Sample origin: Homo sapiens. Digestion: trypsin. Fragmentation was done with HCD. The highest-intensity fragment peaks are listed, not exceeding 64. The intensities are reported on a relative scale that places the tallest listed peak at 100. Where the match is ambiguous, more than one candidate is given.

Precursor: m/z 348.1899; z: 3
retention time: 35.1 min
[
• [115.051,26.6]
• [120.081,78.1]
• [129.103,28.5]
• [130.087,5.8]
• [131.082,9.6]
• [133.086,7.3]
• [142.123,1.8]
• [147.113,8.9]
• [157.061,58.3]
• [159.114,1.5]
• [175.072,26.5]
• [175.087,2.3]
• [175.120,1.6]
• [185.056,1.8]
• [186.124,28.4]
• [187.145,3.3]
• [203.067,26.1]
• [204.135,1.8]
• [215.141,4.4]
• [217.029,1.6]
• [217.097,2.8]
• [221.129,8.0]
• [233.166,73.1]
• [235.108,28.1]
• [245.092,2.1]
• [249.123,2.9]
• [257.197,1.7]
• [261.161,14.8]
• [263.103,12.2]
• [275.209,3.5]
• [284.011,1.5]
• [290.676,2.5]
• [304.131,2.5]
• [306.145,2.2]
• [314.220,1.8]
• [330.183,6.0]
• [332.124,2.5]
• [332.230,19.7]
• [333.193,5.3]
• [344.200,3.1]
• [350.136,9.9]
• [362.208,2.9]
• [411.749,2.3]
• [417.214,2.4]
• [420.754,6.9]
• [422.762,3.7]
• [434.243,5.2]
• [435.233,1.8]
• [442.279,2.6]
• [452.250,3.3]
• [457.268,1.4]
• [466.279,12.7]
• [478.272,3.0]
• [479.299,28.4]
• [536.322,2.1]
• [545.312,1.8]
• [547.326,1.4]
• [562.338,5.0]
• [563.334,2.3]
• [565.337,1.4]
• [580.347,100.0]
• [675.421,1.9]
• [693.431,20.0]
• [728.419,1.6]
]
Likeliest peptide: SDFITFGKK
How sure: high
Other contenders: none
Mods: none
Calculated mass: 1041.5495 Da
Intensity explained: 78%
Backbone bonds with an ion: 8 of 8
Measured neutral mass: 1041.548 Da
Order not shown by the fragments: none
Labelled peaks: {"580.347": "y5", "120.081": "imm(F)", "233.166": "int FI-CO", "129.103": "y1-H2O", "479.299": "y4", "186.124": "int GK", "235.108": "int DF-CO", "175.072": "a2", "203.067": "b2", "693.431": "y6", "332.230": "y3", "261.161": "int FI", "263.103": "int DF", "350.136": "b3", "147.113": "y1", "221.129": "int TF-CO", "420.754": "y7²⁺", "130.087": "y1-NH3", "333.193": "int FGK", "434.243": "int TFGK", "562.338": "y5-H2O", "215.141": "int IT", "275.209": "y2", "187.145": "int IT-CO", "344.200": "int FIT-H2O", "478.272": "y8²⁺", "362.208": "int FIT", "249.123": "int TF", "290.676": "y5²⁺", "332.124": "b3-H2O", "411.749": "y7-H2O²⁺", "306.145": "int TFG", "675.421": "y6-H2O", "185.056": "b2-H2O", "314.220": "y3-H2O", "257.197": "y2-H2O"}